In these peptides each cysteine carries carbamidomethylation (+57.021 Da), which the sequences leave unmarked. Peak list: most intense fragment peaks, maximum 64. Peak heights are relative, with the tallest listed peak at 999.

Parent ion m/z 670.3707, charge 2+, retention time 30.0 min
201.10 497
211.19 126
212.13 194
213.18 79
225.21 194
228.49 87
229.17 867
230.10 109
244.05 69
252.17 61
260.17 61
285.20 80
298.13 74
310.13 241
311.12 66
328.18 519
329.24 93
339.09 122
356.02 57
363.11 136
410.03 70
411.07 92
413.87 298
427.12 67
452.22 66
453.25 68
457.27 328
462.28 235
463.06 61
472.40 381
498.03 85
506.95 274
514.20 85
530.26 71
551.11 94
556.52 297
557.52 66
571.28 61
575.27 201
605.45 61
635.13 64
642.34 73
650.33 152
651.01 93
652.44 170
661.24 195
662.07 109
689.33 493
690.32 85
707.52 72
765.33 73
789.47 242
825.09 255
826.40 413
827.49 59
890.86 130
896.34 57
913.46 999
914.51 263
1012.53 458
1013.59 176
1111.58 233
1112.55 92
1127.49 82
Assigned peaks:
y3	363.11
y4	462.28
y5	575.27
y6	689.33
y7	826.40
y7^2	413.87
y8	913.46
y8^2	457.27
y9	1012.53
y9^2	506.95
y10	1111.58
y10^2	556.52
b2	229.17
b3	328.18
b4	427.12
b5	514.20
b7	765.33
y2-H2O	244.05
y8-NH3	896.34
b2-H2O	211.19
b3-H2O	310.13
a2	201.10
precursor-H2O^2	661.24
y6 iso1	690.32
y7 iso1	827.49
y8 iso1	914.51
y9 iso1	1013.59
y10 iso1	1112.55
Suggested sequence: EVVVSHNIVTSR - confident
Monoisotopic mass: 1338.7256 Da
Explained intensity: 67%
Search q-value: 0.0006
From protein: Putative cysteine protease YraA (yraA, O06006)
Residues: 141-152
Measured neutral mass: 1338.727 Da
Cleavage: one end was not made by the enzyme
Stretches of unproven order: E1-V2, T10-R12

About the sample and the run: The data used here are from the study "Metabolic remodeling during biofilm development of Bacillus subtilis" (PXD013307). The sample originates from Bacillus subtilis subsp. subtilis NCIB 3610 = ATCC 6051 = DSM 10. Proteolytic enzyme: trypsin. MS2 fragmentation method: HCD. Fragment masses are of low resolution, good to about 0.5 m/z.